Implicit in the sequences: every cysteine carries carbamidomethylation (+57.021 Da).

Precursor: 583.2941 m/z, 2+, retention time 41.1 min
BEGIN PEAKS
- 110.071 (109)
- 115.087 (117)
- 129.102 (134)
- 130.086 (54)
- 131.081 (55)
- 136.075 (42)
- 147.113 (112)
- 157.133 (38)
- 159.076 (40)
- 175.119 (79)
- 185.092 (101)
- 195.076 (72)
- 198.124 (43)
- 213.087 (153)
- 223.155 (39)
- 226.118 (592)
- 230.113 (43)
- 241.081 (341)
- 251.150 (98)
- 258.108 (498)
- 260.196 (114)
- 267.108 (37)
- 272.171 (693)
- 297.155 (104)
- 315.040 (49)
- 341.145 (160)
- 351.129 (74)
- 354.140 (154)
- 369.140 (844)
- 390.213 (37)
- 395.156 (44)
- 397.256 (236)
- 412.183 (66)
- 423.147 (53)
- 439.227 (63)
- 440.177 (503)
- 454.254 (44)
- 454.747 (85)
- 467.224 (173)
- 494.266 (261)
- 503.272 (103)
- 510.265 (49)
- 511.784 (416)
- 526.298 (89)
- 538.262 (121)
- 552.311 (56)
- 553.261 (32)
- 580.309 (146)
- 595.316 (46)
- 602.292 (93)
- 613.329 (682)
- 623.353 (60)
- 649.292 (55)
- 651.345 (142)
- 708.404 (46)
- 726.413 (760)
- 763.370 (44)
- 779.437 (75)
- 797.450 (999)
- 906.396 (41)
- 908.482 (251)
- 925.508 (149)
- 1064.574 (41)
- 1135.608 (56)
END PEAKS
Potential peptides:
#1 (-17.03)-QEQALSEHLK (0.60)
#2 (-17.03)-QQEALSEHLK (0.15)
The peaks leave doubt about the order of one residue pair.
Observed mass: 1164.574 Da
Marked peaks, taking the likeliest candidate: {"110.071": "Imm-H", "129.102": "y1-H2O", "130.086": "y1-NH3", "147.113": "y1", "213.087": "a2", "223.155": "int. HL-CO", "230.113": "int. EQ-CO", "241.081": "b2", "251.150": "int. HL", "258.108": "int. EQ", "260.196": "y2", "267.108": "int. EH", "341.145": "a3", "351.129": "b3-H2O", "354.140": "int. SEH", "369.140": "b3", "397.256": "y3", "412.183": "a4", "423.147": "b4-NH3", "440.177": "b4", "454.254": "y8-H2O++", "454.747": "y8-NH3++", "467.224": "int. LSEH", "526.298": "y4", "553.261": "b5", "595.316": "y5-H2O", "613.329": "y5", "708.404": "y6-H2O", "726.413": "y6", "779.437": "y7-H2O", "797.450": "y7", "906.396": "b8", "908.482": "y8-NH3", "925.508": "y8"}

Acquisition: Sample: Homo sapiens. The digesting enzyme was trypsin. Fragmentation: HCD.